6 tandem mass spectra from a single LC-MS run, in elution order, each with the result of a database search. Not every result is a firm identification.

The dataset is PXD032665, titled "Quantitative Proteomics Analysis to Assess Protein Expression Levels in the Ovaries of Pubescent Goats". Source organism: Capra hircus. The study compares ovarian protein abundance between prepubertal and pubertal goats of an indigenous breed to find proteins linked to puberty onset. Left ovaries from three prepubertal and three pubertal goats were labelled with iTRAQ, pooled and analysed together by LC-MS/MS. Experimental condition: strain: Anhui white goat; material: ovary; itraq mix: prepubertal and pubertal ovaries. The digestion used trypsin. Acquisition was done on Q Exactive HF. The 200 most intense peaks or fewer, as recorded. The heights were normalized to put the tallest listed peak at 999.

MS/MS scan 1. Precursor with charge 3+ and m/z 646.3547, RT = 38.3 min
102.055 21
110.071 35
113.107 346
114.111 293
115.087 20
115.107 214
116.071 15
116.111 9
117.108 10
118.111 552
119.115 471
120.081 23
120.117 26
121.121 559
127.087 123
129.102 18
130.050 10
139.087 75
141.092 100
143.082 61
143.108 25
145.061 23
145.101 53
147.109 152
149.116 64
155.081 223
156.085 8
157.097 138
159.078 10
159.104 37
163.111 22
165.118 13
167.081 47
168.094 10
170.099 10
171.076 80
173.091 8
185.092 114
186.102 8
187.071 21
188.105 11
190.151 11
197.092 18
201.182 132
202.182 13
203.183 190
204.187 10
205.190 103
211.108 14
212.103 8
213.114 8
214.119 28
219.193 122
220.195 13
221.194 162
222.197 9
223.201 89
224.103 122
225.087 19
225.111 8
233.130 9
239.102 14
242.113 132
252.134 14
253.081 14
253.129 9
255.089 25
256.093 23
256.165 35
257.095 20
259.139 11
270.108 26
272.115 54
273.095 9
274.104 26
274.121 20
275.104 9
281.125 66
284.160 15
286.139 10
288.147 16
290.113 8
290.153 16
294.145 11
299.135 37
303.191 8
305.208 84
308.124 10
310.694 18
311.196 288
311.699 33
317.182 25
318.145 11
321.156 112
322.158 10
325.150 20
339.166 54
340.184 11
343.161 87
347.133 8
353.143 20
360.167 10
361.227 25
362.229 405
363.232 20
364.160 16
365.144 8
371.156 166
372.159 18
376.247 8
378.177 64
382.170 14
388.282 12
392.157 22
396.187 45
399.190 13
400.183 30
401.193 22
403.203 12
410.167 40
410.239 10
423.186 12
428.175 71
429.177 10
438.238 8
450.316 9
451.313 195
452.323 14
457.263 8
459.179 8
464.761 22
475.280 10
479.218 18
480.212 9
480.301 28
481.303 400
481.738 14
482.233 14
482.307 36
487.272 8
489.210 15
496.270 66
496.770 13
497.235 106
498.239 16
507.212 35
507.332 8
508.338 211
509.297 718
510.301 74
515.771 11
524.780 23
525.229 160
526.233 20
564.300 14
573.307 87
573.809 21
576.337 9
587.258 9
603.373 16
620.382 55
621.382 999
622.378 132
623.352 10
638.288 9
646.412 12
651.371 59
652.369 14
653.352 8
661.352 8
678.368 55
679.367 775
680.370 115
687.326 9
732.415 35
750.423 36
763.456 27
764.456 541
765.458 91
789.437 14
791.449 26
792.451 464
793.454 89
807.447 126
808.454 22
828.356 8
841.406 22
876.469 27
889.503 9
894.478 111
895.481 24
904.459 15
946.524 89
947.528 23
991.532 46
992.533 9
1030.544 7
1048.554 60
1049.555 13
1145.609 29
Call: [iTRAQ8plex]-GFP[Oxidation]GLPGPSGEP[Oxidation]GK[iTRAQ8plex] (moderate)
Fragment assignments: {"102.06": "immonium E", "113.11": "tag reporter", "114.11": "tag reporter", "115.11": "tag reporter", "116.11": "tag reporter", "117.11": "tag reporter", "118.11": "tag reporter", "119.12": "tag reporter", "120.12": "tag reporter", "121.12": "tag reporter", "127.09": "internal PG-CO", "143.08": "internal P[Oxidation]G-CO", "145.06": "internal SG", "155.08": "internal PG", "156.09": "internal PG isotope", "157.10": "internal PS-CO", "167.08": "internal PS-H2O", "171.08": "internal P[Oxidation]G", "185.09": "internal PS", "187.07": "internal GE", "224.10": "internal GPS-H2O", "242.11": "internal GPS", "252.13": "internal PGP", "256.09": "internal SGE-H2O", "274.10": "internal SGE", "275.10": "internal SGE isotope", "284.16": "internal P[Oxidation]GL", "299.14": "internal GPSG", "311.20": "y3 2+", "311.70": "y3 2+ isotope", "318.15": "internal FP[Oxidation]G", "339.17": "internal PGPS", "362.23": "b1", "363.23": "b1 isotope", "371.16": "internal PSGE", "372.16": "internal PSGE isotope", "396.19": "internal PGPSG", "451.31": "y1", "481.30": "a2", "482.31": "a2 isotope", "496.27": "y7 2+", "496.77": "y7 2+ isotope", "508.34": "y2", "509.30": "b2", "510.30": "b2 isotope", "515.77": "y8-H2O 2+", "524.78": "y8 2+", "525.23": "internal PGPSGE", "526.23": "internal PGPSGE isotope", "564.30": "y9-H2O 2+", "573.31": "y9 2+", "573.81": "y9 2+ isotope", "603.37": "y3-H2O", "621.38": "y3", "651.37": "a4", "652.37": "a4 isotope", "661.35": "b4-H2O", "679.37": "b4", "680.37": "b4 isotope", "732.42": "y4-H2O", "750.42": "y4", "764.46": "a5", "765.46": "a5 isotope", "789.44": "y5-H2O", "792.45": "b5", "793.45": "b5 isotope", "807.45": "y5", "808.45": "y5 isotope", "876.47": "y6-H2O", "889.50": "b6", "894.48": "y6", "895.48": "y6 isotope", "946.52": "b7", "947.53": "b7 isotope", "991.53": "y7", "992.53": "y7 isotope", "1030.54": "y8-H2O", "1048.55": "y8", "1049.56": "y8 isotope", "1145.61": "y9"}

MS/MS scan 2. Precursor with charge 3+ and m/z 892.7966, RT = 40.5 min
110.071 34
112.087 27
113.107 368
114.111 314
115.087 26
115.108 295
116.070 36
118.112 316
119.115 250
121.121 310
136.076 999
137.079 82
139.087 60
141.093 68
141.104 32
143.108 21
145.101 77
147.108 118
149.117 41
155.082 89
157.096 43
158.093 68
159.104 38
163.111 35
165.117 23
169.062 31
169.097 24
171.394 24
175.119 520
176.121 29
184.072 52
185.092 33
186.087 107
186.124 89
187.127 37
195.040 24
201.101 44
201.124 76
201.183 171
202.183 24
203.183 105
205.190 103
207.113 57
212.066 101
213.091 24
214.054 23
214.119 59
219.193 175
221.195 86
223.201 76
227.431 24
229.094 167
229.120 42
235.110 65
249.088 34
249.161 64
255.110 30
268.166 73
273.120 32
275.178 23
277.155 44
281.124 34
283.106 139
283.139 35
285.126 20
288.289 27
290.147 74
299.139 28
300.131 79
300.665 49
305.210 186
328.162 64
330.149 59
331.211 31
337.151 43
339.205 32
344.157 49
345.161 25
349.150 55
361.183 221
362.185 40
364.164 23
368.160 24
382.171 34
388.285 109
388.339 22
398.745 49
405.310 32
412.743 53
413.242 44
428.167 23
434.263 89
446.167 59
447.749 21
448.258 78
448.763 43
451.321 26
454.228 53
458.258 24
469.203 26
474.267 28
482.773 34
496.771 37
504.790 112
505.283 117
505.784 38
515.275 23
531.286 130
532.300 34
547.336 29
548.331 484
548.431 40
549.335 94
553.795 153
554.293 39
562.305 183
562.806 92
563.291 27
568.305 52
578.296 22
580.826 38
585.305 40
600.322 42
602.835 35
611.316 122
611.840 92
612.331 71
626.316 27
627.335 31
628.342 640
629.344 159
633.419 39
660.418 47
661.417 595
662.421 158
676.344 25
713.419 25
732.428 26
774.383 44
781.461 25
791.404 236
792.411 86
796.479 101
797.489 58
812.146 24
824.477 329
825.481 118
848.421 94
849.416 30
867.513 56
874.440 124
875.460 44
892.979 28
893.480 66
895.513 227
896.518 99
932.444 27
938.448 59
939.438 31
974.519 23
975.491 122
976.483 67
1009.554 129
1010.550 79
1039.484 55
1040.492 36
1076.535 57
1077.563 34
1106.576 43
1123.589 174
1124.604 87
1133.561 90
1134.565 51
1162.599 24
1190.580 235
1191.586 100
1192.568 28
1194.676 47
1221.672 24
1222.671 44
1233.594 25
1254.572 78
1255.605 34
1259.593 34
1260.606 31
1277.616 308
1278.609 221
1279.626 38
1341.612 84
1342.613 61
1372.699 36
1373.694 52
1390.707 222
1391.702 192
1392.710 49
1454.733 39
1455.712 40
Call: K[iTRAQ8plex]DLYANNVLSGGTTM[Oxidation]YPGIADR (strong)
Elemental formula: C109[13C]7H186N31[15N]O38S
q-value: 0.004
Fragment assignments: {"112.09": "immonium R-NH3", "113.11": "tag reporter", "114.11": "tag reporter", "115.11": "tag reporter", "118.11": "tag reporter", "119.12": "tag reporter", "121.12": "tag reporter", "136.08": "immonium Y", "137.08": "immonium Y isotope", "155.08": "internal PG", "158.09": "y1-NH3", "175.12": "y1", "176.12": "y1 isotope", "186.09": "internal AN", "186.12": "internal NV-CO", "201.12": "internal LS", "214.12": "internal NV", "229.09": "internal NN", "229.12": "y4-NH3 2+", "249.09": "internal TM[Oxidation]", "249.16": "internal LY-CO", "268.17": "internal PGI", "273.12": "y2-NH3", "277.16": "internal LY", "290.15": "y2", "300.13": "internal ANN", "305.21": "intact tag", "328.16": "internal NNV", "331.21": "b3 2+", "344.16": "y3-NH3", "345.16": "y3-NH3 isotope", "349.15": "internal YAN", "361.18": "y3", "362.19": "y3 isotope", "405.31": "a1", "412.74": "b4 2+", "413.24": "b4 2+ isotope", "448.26": "b5 2+", "448.76": "b5 2+ isotope", "454.23": "internal PGIAD", "474.27": "y4", "496.77": "b6-NH3 2+", "505.28": "b6 2+", "505.78": "b6 2+ isotope", "531.29": "y5", "548.33": "b2", "549.34": "b2 isotope", "553.80": "b7-NH3 2+", "554.29": "b7-NH3 2+ isotope", "562.31": "b7 2+", "562.81": "b7 2+ isotope", "602.84": "b8-H2O 2+", "611.32": "y6-NH3", "611.84": "b8 2+", "628.34": "y6", "629.34": "y6 isotope", "633.42": "a3", "661.42": "b3", "662.42": "b3 isotope", "774.38": "y7-NH3", "791.40": "y7", "792.41": "y7 isotope", "796.48": "a4", "797.49": "a4 isotope", "824.48": "b4", "825.48": "b4 isotope", "874.44": "y8-CH4SO", "895.51": "b5", "896.52": "b5 isotope", "938.45": "y8", "975.49": "y9-CH4SO", "1009.55": "b6", "1010.55": "b6 isotope", "1039.48": "y9", "1040.49": "y9 isotope", "1076.54": "y10-CH4SO", "1106.58": "b7-NH3", "1123.59": "b7", "1133.56": "y11-CH4SO", "1134.57": "y11-CH4SO isotope", "1190.58": "y12-CH4SO", "1191.59": "y12-CH4SO isotope", "1194.68": "a8", "1222.67": "b8", "1254.57": "y12", "1277.62": "y13-CH4SO", "1278.61": "y13-CH4SO isotope", "1341.61": "y13", "1342.61": "y13 isotope"}

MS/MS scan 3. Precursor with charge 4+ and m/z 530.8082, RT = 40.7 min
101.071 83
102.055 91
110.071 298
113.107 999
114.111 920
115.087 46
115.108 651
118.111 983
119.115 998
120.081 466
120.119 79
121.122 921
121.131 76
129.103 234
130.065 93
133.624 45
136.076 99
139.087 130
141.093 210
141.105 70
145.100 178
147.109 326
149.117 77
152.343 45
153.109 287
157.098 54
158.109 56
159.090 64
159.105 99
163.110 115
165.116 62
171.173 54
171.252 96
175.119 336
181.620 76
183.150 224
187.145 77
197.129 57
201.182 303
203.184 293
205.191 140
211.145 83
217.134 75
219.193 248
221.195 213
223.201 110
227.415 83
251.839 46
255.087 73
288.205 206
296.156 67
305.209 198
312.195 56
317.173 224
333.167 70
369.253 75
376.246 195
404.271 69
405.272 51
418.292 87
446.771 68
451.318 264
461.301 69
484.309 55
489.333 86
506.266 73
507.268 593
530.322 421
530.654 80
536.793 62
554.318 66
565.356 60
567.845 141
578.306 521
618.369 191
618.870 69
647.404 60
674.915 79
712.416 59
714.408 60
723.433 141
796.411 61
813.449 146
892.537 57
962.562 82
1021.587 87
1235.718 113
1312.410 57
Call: [iTRAQ8plex]-SDAPPLTLEGIK[iTRAQ8plex]DR (very strong)
Elemental formula: C79[13C]14H158N24[15N]2O29
Fragment assignments: {"102.06": "immonium E", "113.11": "tag reporter", "114.11": "tag reporter", "115.11": "tag reporter", "118.11": "tag reporter", "119.12": "tag reporter", "120.12": "tag reporter", "121.12": "tag reporter", "175.12": "y1", "305.21": "intact tag", "446.77": "y5 2+", "507.27": "b2", "554.32": "internal PLTLE", "567.85": "y7 2+", "578.31": "b3", "618.37": "y8 2+", "618.87": "y8 2+ isotope", "674.92": "y9 2+", "723.43": "y10 2+", "892.54": "y5", "1021.59": "y6", "1235.72": "y8"}

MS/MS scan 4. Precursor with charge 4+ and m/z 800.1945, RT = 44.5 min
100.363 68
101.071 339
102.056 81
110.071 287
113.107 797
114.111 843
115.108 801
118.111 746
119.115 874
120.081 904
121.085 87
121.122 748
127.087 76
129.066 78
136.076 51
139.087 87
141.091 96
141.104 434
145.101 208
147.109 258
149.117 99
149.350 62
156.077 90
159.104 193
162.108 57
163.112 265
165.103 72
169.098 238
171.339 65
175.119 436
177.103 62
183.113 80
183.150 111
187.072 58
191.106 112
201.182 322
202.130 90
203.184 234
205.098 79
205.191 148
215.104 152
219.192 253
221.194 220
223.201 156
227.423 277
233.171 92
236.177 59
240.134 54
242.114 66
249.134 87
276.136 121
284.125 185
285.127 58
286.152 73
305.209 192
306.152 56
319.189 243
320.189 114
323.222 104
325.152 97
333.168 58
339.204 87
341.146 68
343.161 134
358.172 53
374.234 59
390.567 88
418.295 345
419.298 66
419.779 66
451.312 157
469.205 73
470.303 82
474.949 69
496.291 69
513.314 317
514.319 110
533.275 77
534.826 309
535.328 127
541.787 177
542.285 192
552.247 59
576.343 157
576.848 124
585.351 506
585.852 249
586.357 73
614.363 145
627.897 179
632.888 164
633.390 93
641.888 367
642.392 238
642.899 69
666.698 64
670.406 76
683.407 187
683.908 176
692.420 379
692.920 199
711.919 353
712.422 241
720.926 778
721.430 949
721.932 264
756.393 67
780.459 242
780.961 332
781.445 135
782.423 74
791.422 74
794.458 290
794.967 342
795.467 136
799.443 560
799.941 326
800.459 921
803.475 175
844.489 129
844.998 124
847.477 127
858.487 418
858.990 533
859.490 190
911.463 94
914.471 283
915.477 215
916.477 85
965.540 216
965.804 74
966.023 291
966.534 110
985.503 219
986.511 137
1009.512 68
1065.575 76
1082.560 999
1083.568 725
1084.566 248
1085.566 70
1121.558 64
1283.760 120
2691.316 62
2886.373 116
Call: [iTRAQ8plex]-TK[iTRAQ8plex]TETITGFQVDAIPAN[Deamidated]GQTPIQR with an M+2 precursor (strong)
Elemental formula: C126[13C]14H231N37[15N]2O45
Source protein: Fibronectin (FN1, A0A452FJK2)
Fragment assignments: {"101.07": "immonium Q", "102.06": "immonium E", "113.11": "tag reporter", "114.11": "tag reporter", "115.11": "tag reporter", "118.11": "tag reporter", "119.12": "tag reporter", "121.12": "tag reporter", "175.12": "y1", "284.13": "internal PAN[Deamidated]", "285.13": "internal PAN[Deamidated] isotope", "286.15": "y2-NH3", "339.20": "internal PIQ", "341.15": "internal PAN[Deamidated]G", "343.16": "internal QVD", "419.78": "b2 2+", "469.21": "internal PAN[Deamidated]GQ", "470.30": "b3 2+", "496.29": "y4-NH3", "513.31": "y4", "514.32": "y4 isotope", "533.28": "y10-NH3 2+", "534.83": "b4 2+", "535.33": "b4 2+ isotope", "541.79": "y10 2+", "542.29": "y10 2+ isotope", "576.34": "b5-H2O 2+", "576.85": "b5-H2O 2+ isotope", "585.35": "b5 2+", "585.85": "b5 2+ isotope", "586.36": "b5 2+ 2nd isotope", "614.36": "y5", "632.89": "b6-H2O 2+", "633.39": "b6-H2O 2+ isotope", "641.89": "b6 2+", "642.39": "b6 2+ isotope", "642.90": "b6 2+ 2nd isotope", "683.41": "b7-H2O 2+", "683.91": "b7-H2O 2+ isotope", "692.42": "b7 2+", "692.92": "b7 2+ isotope", "711.92": "b8-H2O 2+", "712.42": "b8-H2O 2+ isotope", "720.93": "b8 2+", "721.43": "b8 2+ isotope", "721.93": "b8 2+ 2nd isotope", "781.45": "y7-H2O", "782.42": "y7-NH3", "794.46": "b9 2+", "794.97": "b9 2+ isotope", "795.47": "b9 2+ 2nd isotope", "858.49": "b10 2+", "858.99": "b10 2+ isotope", "859.49": "b10 2+ 2nd isotope", "914.47": "y8", "915.48": "y8 isotope", "916.48": "y8 2nd isotope", "965.54": "b12 2+", "985.50": "y9", "986.51": "y9 isotope", "1082.56": "y10", "1083.57": "y10 isotope", "1084.57": "y10 2nd isotope", "1085.57": "y10 3rd isotope"}

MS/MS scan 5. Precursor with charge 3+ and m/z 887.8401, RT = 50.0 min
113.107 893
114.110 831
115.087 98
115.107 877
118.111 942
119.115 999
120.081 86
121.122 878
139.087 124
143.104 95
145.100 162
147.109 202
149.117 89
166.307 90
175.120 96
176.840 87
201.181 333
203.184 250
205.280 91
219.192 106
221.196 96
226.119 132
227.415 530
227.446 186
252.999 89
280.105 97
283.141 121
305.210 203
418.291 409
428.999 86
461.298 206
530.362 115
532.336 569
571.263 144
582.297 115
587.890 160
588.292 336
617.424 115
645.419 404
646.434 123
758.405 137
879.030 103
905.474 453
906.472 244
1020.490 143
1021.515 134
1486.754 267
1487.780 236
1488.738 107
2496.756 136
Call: [iTRAQ8plex]-LNLPK[iTRAQ8plex]PQQIDFAVPANMR with an M+1 precursor (very strong)
Elemental formula: C106[13C]14H198N32[15N]2O31S
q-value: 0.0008
Source protein: Persulfide dioxygenase ETHE1, mitochondrial (ETHE1, A0A452EI23)
Fragment assignments: {"113.11": "tag reporter", "114.11": "tag reporter", "115.11": "tag reporter", "118.11": "tag reporter", "119.12": "tag reporter", "121.12": "tag reporter", "175.12": "y1", "226.12": "internal PQ", "283.14": "internal PAN", "305.21": "intact tag", "418.29": "b1", "530.36": "internal PK[iTRAQ8plex]", "532.34": "b2", "571.26": "y5-NH3", "587.89": "b5 2+", "588.29": "y5", "617.42": "a3", "645.42": "b3", "758.41": "y7", "905.47": "y8", "906.47": "y8 isotope", "1020.49": "y9", "1486.75": "y13"}

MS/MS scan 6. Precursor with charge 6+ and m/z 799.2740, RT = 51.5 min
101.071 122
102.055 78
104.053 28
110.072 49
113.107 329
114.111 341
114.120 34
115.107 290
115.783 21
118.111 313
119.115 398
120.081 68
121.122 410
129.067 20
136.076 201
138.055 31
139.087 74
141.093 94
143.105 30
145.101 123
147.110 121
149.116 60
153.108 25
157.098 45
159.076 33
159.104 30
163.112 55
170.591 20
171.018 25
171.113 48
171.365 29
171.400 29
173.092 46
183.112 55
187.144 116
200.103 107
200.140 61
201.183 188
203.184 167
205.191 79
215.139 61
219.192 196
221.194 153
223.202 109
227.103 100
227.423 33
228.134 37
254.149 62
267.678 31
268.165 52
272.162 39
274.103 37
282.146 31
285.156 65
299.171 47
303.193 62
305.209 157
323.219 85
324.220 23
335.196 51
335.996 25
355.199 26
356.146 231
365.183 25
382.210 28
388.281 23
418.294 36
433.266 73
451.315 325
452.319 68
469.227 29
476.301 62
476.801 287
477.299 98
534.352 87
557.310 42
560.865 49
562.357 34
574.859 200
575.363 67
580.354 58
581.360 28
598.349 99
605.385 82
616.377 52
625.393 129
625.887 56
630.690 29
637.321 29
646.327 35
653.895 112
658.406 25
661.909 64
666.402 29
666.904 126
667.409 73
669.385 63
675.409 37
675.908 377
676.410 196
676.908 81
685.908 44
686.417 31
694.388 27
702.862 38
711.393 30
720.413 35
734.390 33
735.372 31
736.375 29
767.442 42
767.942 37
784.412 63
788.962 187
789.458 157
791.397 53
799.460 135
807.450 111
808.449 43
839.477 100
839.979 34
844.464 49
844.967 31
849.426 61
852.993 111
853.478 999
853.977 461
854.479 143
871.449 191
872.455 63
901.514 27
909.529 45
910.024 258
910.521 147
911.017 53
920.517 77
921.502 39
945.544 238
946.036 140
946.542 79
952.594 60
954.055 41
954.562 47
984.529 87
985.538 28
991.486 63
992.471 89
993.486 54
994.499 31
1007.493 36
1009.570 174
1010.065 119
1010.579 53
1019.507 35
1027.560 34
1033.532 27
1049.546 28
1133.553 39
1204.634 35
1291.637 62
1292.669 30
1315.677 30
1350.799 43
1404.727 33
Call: [iTRAQ8plex]-QSK[iTRAQ8plex]PVTTPEEIAQVATISAN[Deamidated]GDK[iTRAQ8plex]EIGNIISDAM[Oxidation]K[iTRAQ8plex] with an M+1 precursor (moderate) or [iTRAQ8plex]-QSK[iTRAQ8plex]PVTTPEEIAQVATISANGDK[iTRAQ8plex]EIGN[Deamidated]IISDAM[Oxidation]K[iTRAQ8plex] with an M+1 precursor (very weak) or [iTRAQ8plex]-QSK[iTRAQ8plex]PVTTPEEIAQVATISANGDK[iTRAQ8plex]EIGNIISDAM[Oxidation]K[iTRAQ8plex] with an M+2 precursor (very weak)
Fragment assignments (best match): {"101.07": "immonium Q", "102.06": "immonium E", "104.05": "immonium M", "113.11": "tag reporter", "114.11": "tag reporter", "114.12": "tag reporter", "115.11": "tag reporter", "118.11": "tag reporter", "119.12": "tag reporter", "121.12": "tag reporter", "159.08": "internal SA", "171.11": "internal VA", "173.09": "internal AT", "187.14": "internal TI-CO", "200.10": "internal AQ", "200.14": "internal QV-CO", "215.14": "internal TI", "227.10": "internal PE", "228.13": "internal QV", "274.10": "internal SAN[Deamidated]", "285.16": "internal IGN", "299.17": "internal AQV", "305.21": "intact tag", "335.20": "y3 2+", "356.15": "internal PEE", "433.27": "b1", "451.32": "y1", "452.32": "y1 isotope", "469.23": "internal PEEI", "476.80": "b3 2+", "477.30": "b3 2+ isotope", "534.35": "y2-CH4SO", "574.86": "b5 2+", "575.36": "b5 2+ isotope", "598.35": "y2", "605.39": "y3-CH4SO", "616.38": "b6-H2O 2+", "625.39": "b6 2+", "666.90": "b7-H2O 2+", "667.41": "b7-H2O 2+ isotope", "669.39": "y3", "675.91": "b7 2+", "676.41": "b7 2+ isotope", "676.91": "b7 2+ 2nd isotope", "720.41": "y4-CH4SO", "734.39": "internal GDK[iTRAQ8plex]E", "784.41": "y4", "788.96": "b9 2+", "789.46": "b9 2+ isotope", "807.45": "y5-CH4SO", "808.45": "y5-CH4SO isotope", "844.46": "b10-H2O 2+", "844.97": "b10-H2O 2+ isotope", "853.48": "b10 2+", "853.98": "b10 2+ isotope", "854.48": "b10 2+ 2nd isotope", "871.45": "y5", "872.46": "y5 isotope", "901.51": "b11-NH3 2+", "910.02": "b11 2+", "910.52": "b11 2+ isotope", "911.02": "b11 2+ 2nd isotope", "945.54": "b12 2+", "952.59": "b3", "984.53": "y6", "985.54": "y6 isotope", "1009.57": "b13 2+", "1010.07": "b13 2+ isotope", "1049.55": "y14-NH3 2+", "1292.67": "y19-H2O 2+", "1350.80": "b7"}